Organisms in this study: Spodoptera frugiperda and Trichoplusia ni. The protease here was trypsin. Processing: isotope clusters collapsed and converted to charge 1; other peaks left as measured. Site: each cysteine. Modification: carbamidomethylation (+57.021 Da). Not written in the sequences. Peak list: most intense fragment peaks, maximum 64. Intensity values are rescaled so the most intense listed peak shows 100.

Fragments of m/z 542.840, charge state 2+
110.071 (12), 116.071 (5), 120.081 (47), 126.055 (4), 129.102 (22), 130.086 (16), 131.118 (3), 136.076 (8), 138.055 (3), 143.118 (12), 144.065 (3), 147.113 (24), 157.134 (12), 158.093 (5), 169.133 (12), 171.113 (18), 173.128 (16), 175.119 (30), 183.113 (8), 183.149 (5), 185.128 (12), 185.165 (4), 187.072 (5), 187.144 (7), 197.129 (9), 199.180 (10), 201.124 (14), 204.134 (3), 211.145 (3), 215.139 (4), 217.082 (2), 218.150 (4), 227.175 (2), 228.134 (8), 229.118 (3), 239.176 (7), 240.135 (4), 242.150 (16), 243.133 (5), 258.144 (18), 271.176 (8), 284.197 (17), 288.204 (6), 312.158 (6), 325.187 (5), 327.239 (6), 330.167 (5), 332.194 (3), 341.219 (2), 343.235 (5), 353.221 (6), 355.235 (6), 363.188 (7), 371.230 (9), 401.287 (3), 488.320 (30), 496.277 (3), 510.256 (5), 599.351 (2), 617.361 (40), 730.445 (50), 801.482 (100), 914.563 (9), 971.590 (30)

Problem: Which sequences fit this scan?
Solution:
#1 LGIALESILR, 99%

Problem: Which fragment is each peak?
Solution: 175.119 (y1 +R), 288.204 (y2 +L), 401.287 (y3 +I), 488.320 (y4 +S), 617.361 (y5 +E), 730.445 (y6 +L), 801.482 (y7 +A), 914.563 (y8 +I), 971.590 (y9 +G), 171.113 (b2 +LG), 284.197 (b3 +I), 355.235 (b4 +A), 158.093 (y1-NH3), 271.176 (y2-NH3), 599.351 (y5-H2O), 143.118 (a2), 327.239 (a4), 157.134 (internal-IA-CO), 173.128 (internal-SI-CO), 183.113 (internal-SI-H2O), 185.128 (internal-IA), 199.180 (internal-IL-CO), 201.124 (internal-SI), 215.139 (internal-LE-CO), 217.082 (internal-ES), 227.175 (internal-IL), 242.150 (internal-GIA), 243.133 (internal-LE), 312.158 (internal-LES-H2O), 330.167 (internal-LES)

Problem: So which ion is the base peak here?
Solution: m/z 801.482 is identified as y7, representing the last 7 residues (ALESILR), charge 1+.

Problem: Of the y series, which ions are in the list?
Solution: y1, y2, y3, y4, y5, y6, y7, y8 and y9.

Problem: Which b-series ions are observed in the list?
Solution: b2, b3 and b4.